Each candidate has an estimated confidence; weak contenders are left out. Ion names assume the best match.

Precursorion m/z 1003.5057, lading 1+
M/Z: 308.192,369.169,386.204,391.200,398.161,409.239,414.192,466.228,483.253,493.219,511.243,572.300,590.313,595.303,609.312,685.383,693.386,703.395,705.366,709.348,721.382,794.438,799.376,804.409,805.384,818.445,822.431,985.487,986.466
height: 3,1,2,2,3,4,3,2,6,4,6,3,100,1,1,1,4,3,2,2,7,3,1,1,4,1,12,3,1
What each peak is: 590.313: y5, 703.395: y6, 414.192: b4, 511.243: b5, 721.382: b7, 822.431: b8, 572.300: y5-18, 685.383: y6-18, 804.409: b8-18, 386.204: a4, 483.253: a5, 693.386: a7, 794.438: a8, 985.487: precursor-18, 986.466: precursor-17, 308.192: internal LPP, 409.239: internal PPLT
Peptide matches:
  GENLPPLTY: fairly high
Modifications: none; Monoisotopic mass: 1002.5022 Da; Mass error: -3.8 ppm; Bonds covered: 5 of 8; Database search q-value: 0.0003; Neutral mass: 1002.498 Da

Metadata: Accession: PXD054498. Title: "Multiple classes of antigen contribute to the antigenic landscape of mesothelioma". Organism of origin: Homo sapiens. Conditions of this sample: material: pleural effusion cells; clinical group: epithelioid malignant pleural mesothelioma; extract: HLA class I peptides (W6/32 immunoprecipitation). Protease treatment was omitted before the peptides were measured. The data come from Bruker Daltonics timsTOF series.